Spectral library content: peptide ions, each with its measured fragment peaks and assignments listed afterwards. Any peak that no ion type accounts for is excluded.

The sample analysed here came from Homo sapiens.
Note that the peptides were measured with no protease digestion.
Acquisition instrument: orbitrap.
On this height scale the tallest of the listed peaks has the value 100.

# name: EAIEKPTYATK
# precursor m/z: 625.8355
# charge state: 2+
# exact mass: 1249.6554
mz,rel_int,ion
680.363,100,y_6
129.103,63,y_1-H2O
201.087,58,b_2
937.493,58,y_8
808.458,49,y_7
1050.585,48,y_9
147.113,27,y_1
240.135,26,internal-EK-H2O
248.160,22,y_2
561.312,21,y_10 2+
173.093,21,a_2
662.353,16,y_6-H2O
130.086,15,y_1-NH3
243.135,13,internal-IE
136.076,12,Y immonium
102.055,12,a_1
296.160,11,b_3-H2O
314.170,11,b_3
183.077,11,b_2-H2O
433.206,10,internal-PTYA
919.491,9,y_8-H2O
319.196,9,y_3
404.730,8,y_7 2+
482.259,7,y_4
443.216,6,b_4
215.139,6,internal-IE-CO
534.257,5,internal-PTYAT
230.150,4,y_2-H2O
157.133,4,internal-AI-CO
199.108,4,internal-PT
791.428,4,y_7-NH3
258.145,4,internal-EK
790.450,4,y_7-H2O
185.128,3,internal-AI
583.302,3,y_5
1003.521,3,b_9
362.170,3,internal-PTY
$$$$
Assignment confidence: secure, 99%

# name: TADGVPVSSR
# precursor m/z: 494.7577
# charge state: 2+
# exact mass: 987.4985
mz,rel_int,ion
545.305,100,y_5
816.421,31,y_8
145.097,22,a_2
173.092,15,b_2
701.394,15,y_7
416.214,10,a_5
345.141,9,b_4
74.061,6,a_1
288.120,5,b_3
426.198,5,b_5-H2O
528.280,3,y_5-NH3
72.081,3,V immonium
327.130,3,b_4-H2O
70.065,3,P immonium
444.210,2,b_5
644.373,2,y_6
175.119,2,y_1
272.124,2,internal-DGV
349.184,2,y_3
527.294,1,y_5-H2O
887.462,1,y_9
332.156,1,y_3-NH3
270.109,1,b_3-H2O
244.093,1,internal-ADG
448.251,1,y_4
284.161,1,internal-PVS
$$$$
Assignment confidence: secure, 99%